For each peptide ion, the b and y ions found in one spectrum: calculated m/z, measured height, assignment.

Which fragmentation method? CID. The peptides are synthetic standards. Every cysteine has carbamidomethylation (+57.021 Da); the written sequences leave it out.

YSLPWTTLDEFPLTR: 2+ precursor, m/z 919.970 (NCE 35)
(276.167 1) (y2)|(364.187 1) (b3)|(389.251 1) (y3)|(461.239 1) (b4)|(486.303 23) (y4)|(546.290 9) (y9++)|
(596.814 1) (y10++)|(633.372 13) (y5)|(647.319 2) (b5)|(689.854 2) (y11++)|(738.380 100) (y12++)|(748.366 9) (b6)|
(762.414 11) (y6)|(794.922 31) (y13++)|(838.438 1) (y14++)|(849.414 2) (b7)|(877.441 23) (y7)|(962.498 3) (b8)|
(990.525 13) (y8)|(1077.525 5) (b9)|(1091.573 17) (y9)|(1192.621 22) (y10)|(1206.568 6) (b10)|(1353.636 9) (b11)|
(1378.700 5) (y11)|(1450.689 1) (b12)|(1475.753 22) (y12)|(1563.773 2) (b13)|(1588.837 1) (y13)|(1664.821 3) (b14)

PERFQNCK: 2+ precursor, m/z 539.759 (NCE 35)
(227.103 3) (b2)|(275.126 3) (y4++)|(307.143 7) (y2)|(348.660 2) (y5++)|(383.204 7) (b3)|(386.690 14) (b6++)|
(421.186 12) (y3)|(426.711 18) (y6++)|(466.706 8) (b7++)|(530.272 100) (b4)|(658.331 16) (b5)|(696.313 8) (y5)|
(772.374 16) (b6)|(852.414 7) (y6)|(932.404 5) (b7)

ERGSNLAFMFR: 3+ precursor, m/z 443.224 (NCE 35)
(143.579 1) (b2++)|(172.090 1) (b3++)|(175.119 1) (y1)|(227.118 2) (y3++)|(272.627 1) (b5++)|(286.151 1) (b2)|
(300.652 37) (y4++)|(322.187 11) (y2)|(329.169 20) (b6++)|(336.170 10) (y5++)|(343.172 1) (b3)|(364.688 100) (b7++)|
(392.712 2) (y6++)|(430.204 6) (b4)|(438.222 1) (b8++)|(449.734 1) (y7++)|(453.228 23) (y3)|(503.742 7) (b9++)|
(521.761 1) (y9++)|(544.247 2) (b5)|(577.277 1) (b10++)|(599.811 2) (y10++)|(600.296 95) (y4)|(657.331 17) (b6)|
(671.333 17) (y5)|(728.369 17) (b7)|(784.417 1) (y6)|(875.437 1) (b8)|(898.460 1) (y7)

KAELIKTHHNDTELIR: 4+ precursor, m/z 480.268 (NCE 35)
(165.095 1) (b3++)|(175.119 9) (y1)|(200.139 1) (b2)|(201.147 4) (y3++)|(262.169 1) (b7+++)|(265.668 1) (y4++)|
(288.203 15) (y2)|(316.192 4) (y5++)|(329.182 2) (b3)|(333.174 1) (y8+++)|(342.226 1) (b6++)|(353.542 8) (b9+++)|
(378.860 1) (y9+++)|(391.556 18) (b10+++)|(392.750 3) (b7++)|(401.287 46) (y3)|(412.542 15) (y10+++)|(429.898 40) (b11+++)|
(430.727 13) (y7++)|(442.266 5) (b4)|(455.241 9) (y11+++)|(461.279 23) (b8++)|(463.581 16) (b12+++)|(499.257 38) (y8++)|
(529.809 9) (b9++)|(530.330 49) (y4)|(530.630 49) (y13+++)|(544.290 5) (b14+++)|(555.350 7) (b5)|(567.786 15) (y9++)|
(573.644 7) (y14+++)|(581.984 3) (b15+++)|(586.830 5) (b10++)|(597.323 100) (y15+++)|(618.310 26) (y10++)|(631.377 38) (y5)|
(644.344 4) (b11++)|(682.357 15) (y11++)|(683.445 6) (b6)|(694.868 2) (b12++)|(738.900 2) (y12++)|(746.404 18) (y6)|
(759.389 5) (b13++)|(784.493 1) (b7)|(795.442 3) (y13++)|(815.931 1) (b14++)|(860.447 10) (y7)|(872.473 1) (b15++)|
(895.481 1) (y15++)|(921.552 1) (b8)|(997.506 2) (y8)|(1134.565 1) (y9)|(1172.653 1) (b10)

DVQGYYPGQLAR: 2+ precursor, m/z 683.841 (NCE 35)
(215.103 4) (b2)|(246.156 3) (y2)|(321.190 1) (y6++)|(343.161 8) (b3)|(359.240 8) (y3)|(400.183 8) (b4)|
(484.253 1) (y8++)|(487.299 1) (y4)|(544.320 3) (y5)|(563.246 50) (b5)|(576.793 57) (y10++)|(626.328 1) (y11++)|
(641.373 100) (y6)|(726.309 54) (b6)|(804.436 92) (y7)|(823.362 2) (b7)|(880.384 1) (b8)|(967.500 12) (y8)|
(1008.442 6) (b9)|(1024.521 45) (y9)|(1121.526 5) (b10)|(1152.580 2) (y10)|(1192.563 5) (b11)

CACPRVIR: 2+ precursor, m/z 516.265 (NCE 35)
(175.119 48) (y1)|(232.075 18) (b2)|(272.190 3) (y4++)|(288.203 7) (y2)|(320.716 13) (y5++)|(323.133 2) (b5++)|
(372.668 4) (b6++)|(387.271 15) (y3)|(392.106 51) (b3)|(400.732 12) (y6++)|(429.210 9) (b7++)|(436.250 10) (y7++)|
(489.158 8) (b4)|(543.373 3) (y4)|(640.425 16) (y5)|(645.260 10) (b5)|(744.328 16) (b6)|(800.456 4) (y6)|
(857.412 100) (b7)|(871.493 1) (y7)